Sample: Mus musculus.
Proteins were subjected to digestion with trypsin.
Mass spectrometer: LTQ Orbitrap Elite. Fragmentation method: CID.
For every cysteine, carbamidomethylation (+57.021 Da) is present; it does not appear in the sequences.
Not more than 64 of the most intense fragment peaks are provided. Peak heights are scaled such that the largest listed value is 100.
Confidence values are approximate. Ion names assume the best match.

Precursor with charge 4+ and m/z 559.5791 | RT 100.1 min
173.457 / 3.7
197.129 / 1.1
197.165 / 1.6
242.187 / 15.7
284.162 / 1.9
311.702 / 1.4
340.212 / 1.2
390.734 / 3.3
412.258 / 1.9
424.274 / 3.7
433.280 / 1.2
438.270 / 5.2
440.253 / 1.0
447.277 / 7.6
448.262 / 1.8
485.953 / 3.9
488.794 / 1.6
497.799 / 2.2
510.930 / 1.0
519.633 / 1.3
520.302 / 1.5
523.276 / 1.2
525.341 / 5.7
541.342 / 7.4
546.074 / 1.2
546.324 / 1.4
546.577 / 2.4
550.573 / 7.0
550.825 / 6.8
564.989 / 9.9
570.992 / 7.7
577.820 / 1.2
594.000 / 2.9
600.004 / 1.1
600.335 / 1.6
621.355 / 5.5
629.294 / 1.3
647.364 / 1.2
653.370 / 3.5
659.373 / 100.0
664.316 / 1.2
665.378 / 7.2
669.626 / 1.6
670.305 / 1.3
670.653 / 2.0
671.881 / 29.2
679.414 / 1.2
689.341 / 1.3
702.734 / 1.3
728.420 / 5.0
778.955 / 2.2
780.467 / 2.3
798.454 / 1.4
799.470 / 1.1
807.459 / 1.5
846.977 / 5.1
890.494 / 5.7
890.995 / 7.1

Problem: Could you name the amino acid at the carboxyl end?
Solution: Lysine, symbol K.

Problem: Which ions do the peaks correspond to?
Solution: 197.129 -> PV internal, 242.187 -> b2, 284.162 -> PVS internal, 311.702 -> b6++, 340.212 -> b7++, 390.734 -> b8++, 412.258 -> KPVS internal, 438.270 -> b9-H2O++, 447.277 -> b9++, 448.262 -> y12+++, 485.953 -> y13+++, 488.794 -> b10-H2O++, 497.799 -> b10++, 519.633 -> y14+++, 525.341 -> b5, 541.342 -> y10++, 570.992 -> y16+++, 577.820 -> b11++, 600.004 -> y17+++, 600.335 -> y17+++ 13C, 621.355 -> y11++, 659.373 -> b19+++, 665.378 -> y19+++, 671.881 -> y12++, 679.414 -> b7, 728.420 -> y13++, 778.955 -> y14++, 780.467 -> b8, 798.454 -> y15-H2O++, 807.459 -> y15++, 846.977 -> y16-H2O++, 890.494 -> y17-H2O++, 890.995 -> y17-NH3++

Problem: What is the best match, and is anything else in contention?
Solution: LKPVSPGTITCPLRTPGSLLK (confidence 0.99)